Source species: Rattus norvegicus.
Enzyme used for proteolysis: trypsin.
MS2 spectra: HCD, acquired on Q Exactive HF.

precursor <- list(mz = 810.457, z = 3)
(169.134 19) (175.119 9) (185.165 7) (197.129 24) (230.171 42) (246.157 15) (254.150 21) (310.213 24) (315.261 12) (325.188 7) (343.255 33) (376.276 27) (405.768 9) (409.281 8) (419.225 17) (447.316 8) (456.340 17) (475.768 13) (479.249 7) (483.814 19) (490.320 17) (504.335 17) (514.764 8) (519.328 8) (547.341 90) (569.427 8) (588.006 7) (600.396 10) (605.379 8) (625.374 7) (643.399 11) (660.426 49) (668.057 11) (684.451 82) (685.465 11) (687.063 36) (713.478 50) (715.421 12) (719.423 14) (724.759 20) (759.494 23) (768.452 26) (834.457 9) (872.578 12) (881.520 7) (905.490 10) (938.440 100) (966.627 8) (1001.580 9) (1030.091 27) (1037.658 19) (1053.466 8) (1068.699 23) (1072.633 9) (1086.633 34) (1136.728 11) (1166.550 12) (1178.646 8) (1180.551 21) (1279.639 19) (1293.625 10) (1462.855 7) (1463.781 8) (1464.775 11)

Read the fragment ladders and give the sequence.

Given a precursor m/z of 810.457 and a charge of 3+, the neutral mass equals 2428.349 Da.

y-ion ladder, read starting at the C-terminus, from H2O plus a proton (19.018):
y1 376.276: +357.258 = K(+229.16)
y2 447.316: +71.040 = A
y3 504.335: +57.019 = G
y4 605.379: +101.044 = T
y5 719.423: +114.044 = N
y6 834.457: +115.034 = D
y7 905.490: +71.033 = A
y9 1180.551: +275.061 = a gap (could be C(+57.02) + D, in either order)
y10 1293.625: +113.074 = L/I
Taking the last y ion from MH+ leaves 1135.73 = a stretch of undetermined residues

b ladder (N-terminus first), start = proton (1.007):
b1 343.255: +342.248 = L/I with the terminal +229.16
b? 600.396: +257.141 = a gap (could be R + T, in either order)
b? 713.478: +113.082 = L/I
b? 966.627: +253.149 = a gap (could be P + R, in either order)
b? 1037.658: +71.031 = A
b? 1136.728: +99.070 = V

Together the steps give [TMT6plex]-L[257.141]L[253.149]AVL[275.061]ADNTGAK[TMT6plex], with each open stretch written as its mass. Mass does not tell L from I, so L stands for either.

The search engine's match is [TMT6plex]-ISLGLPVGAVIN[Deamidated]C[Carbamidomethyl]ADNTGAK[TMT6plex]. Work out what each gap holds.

The gap of 257.141 is SLG, calculated 257.138.
The gap of 253.149 is PVG, calculated 253.143.
The gap of 275.061 is N[Deamidated]C[Carbamidomethyl], calculated 275.058.
Peptide mass: 2428.340 Da (calculated).

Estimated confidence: 0.98
Fragment ions: cleaved tag at 230.17, int PVG at 254.15, int LPV at 310.21, a1 at 315.26, int PVGA at 325.19, b1 at 343.26, y1 at 376.28, y2 at 447.32, y3 at 504.34, b4 at 600.40, y4 at 605.38, b5 at 713.48, y5 at 719.42, y6 at 834.46, y7 at 905.49, b8 at 966.63, b9 at 1037.66, b10 at 1136.73, y9 at 1180.55, y10 at 1293.63